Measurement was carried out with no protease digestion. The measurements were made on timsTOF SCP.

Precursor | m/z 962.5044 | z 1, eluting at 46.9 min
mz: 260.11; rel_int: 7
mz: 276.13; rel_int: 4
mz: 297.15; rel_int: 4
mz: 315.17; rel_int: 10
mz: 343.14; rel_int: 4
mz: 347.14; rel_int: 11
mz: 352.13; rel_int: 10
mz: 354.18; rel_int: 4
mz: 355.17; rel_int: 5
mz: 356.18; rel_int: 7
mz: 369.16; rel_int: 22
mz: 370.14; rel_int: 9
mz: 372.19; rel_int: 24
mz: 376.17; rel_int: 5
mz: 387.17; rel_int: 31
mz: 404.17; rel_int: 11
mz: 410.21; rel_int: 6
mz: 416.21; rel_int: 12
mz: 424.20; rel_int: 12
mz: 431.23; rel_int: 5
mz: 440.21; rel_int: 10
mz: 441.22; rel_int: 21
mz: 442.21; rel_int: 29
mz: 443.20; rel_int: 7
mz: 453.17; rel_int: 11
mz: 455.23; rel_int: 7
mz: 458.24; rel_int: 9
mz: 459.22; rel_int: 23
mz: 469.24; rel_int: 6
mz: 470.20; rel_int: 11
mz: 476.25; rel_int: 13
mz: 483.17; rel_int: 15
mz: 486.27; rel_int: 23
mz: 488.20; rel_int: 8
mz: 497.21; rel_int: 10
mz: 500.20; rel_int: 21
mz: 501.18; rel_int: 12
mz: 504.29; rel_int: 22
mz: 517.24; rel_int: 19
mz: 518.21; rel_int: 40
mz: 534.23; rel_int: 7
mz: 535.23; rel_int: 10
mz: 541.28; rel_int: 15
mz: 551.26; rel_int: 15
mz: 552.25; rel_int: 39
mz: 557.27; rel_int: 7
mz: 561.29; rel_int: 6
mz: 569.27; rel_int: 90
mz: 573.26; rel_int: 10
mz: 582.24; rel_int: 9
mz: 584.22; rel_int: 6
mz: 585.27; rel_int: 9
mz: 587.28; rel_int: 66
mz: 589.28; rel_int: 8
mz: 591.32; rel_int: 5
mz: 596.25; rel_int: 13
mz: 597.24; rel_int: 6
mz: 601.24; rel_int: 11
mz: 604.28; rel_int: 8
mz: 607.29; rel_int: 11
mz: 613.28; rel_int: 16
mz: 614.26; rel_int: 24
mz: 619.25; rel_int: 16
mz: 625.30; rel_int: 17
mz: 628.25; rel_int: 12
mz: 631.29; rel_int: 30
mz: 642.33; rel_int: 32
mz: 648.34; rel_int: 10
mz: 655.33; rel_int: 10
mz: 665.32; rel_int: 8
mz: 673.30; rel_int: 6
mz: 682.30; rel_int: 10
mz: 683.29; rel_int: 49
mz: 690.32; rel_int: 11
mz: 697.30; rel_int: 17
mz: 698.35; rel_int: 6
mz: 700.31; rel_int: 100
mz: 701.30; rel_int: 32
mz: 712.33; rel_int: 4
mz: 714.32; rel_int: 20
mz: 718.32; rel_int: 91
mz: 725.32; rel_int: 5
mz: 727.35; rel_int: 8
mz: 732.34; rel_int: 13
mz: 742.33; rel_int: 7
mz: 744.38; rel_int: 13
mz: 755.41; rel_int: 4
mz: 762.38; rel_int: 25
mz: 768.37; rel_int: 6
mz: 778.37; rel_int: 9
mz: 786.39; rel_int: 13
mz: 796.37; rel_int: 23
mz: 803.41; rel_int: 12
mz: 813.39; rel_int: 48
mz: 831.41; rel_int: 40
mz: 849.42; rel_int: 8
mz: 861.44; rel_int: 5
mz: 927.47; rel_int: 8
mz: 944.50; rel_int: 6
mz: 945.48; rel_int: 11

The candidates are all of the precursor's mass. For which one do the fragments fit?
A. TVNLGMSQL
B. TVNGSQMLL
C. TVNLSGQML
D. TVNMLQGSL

B - TVNGSQMLL. b and y ions that find a matching peak: 5 for A, 11 for B, 5 for C and 6 for D.

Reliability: 99%
Annotation: int(QM) (260.11), b3 (315.17), int(SQM) (347.14), b4-H2O (354.18), b4 (372.19), int(NGSQ) (387.17), a5 (431.23), b5-H2O (441.22), b5 (459.22), y4 (504.29), b6-H2O (569.27), b6 (587.28), y5 (591.32), y6 (648.34), a7 (690.32), b7-H2O (700.31), b7-NH3 (701.30), b7 (718.32), y7-H2O (744.38), y7 (762.38), a8 (803.41), b8-H2O (813.39), b8 (831.41), y8 (861.44), prec-H2O (944.50), prec-NH3 (945.48)